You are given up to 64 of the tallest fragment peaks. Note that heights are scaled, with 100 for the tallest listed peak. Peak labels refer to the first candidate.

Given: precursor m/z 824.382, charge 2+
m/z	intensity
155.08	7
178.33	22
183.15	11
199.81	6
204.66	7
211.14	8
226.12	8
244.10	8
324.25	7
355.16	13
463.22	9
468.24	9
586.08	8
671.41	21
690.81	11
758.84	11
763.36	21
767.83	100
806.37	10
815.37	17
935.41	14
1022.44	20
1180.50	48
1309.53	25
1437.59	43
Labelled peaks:
y4	463.22
y7 +NSV	763.36
y9 +GD	935.41
y10 +S	1022.44
y12 +GT	1180.50
y13 +E	1309.53
y14^2 +A	690.81
y15 +G	1437.59
y16^2 +P	767.83
b2 +LP	211.14
b5 +GAE	468.24
y16-H2O^2	758.84
a2	183.15
precursor-H2O^2	815.37
PG internal	155.08
PGA internal	226.12
PGAE internal	355.16
Call: LPGAEGTSGDNSVSNSR, probability 0.99
Mods: none
Chemical formula: C64H106N22O29
Monoisotopic mass: 1646.7496 Da
Explained intensity: 81%
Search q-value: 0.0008
Observed mass: 1646.749 Da
Order not shown by the fragments: G6-T7, G9-D10, N11-V13, S14-R17

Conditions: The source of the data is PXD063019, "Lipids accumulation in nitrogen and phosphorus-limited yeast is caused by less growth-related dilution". Organisms in this study: Yarrowia lipolytica and Rhodotorula toruloides. Experimental condition: strain: IFO0880; material: cells; method: label-free data-dependent acquisition, Orbitrap Fusion Lumos. Peptides were produced with trypsin as the protease. Fragmentation method: HCD.